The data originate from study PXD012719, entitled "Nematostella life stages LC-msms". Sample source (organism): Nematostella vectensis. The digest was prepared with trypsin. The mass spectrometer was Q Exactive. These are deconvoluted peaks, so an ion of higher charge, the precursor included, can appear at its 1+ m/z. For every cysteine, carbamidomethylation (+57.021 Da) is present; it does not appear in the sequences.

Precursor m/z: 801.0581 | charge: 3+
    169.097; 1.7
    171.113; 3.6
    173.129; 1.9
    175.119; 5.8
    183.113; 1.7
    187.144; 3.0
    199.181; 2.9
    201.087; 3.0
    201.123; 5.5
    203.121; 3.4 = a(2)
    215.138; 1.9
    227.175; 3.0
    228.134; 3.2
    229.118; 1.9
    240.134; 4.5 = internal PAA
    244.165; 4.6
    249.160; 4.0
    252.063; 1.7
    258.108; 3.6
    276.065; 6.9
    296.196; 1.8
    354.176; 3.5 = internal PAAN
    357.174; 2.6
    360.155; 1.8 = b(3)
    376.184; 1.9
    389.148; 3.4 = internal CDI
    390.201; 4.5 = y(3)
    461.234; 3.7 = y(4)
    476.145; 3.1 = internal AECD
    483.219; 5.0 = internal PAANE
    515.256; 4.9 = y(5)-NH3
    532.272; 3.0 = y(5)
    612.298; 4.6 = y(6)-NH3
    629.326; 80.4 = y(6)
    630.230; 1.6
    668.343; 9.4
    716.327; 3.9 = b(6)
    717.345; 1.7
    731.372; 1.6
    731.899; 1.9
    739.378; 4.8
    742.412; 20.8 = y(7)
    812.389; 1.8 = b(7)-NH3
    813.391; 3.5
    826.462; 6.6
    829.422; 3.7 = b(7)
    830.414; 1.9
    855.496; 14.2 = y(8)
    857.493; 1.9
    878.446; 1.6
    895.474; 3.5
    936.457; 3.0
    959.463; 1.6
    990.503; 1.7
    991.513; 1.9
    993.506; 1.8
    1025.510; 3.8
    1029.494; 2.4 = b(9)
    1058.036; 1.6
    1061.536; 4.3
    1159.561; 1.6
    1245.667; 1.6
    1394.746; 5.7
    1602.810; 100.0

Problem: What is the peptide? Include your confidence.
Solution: MVEENLLEAECDILIPAANEK
Confidence: near certain
Runners-up: none in contention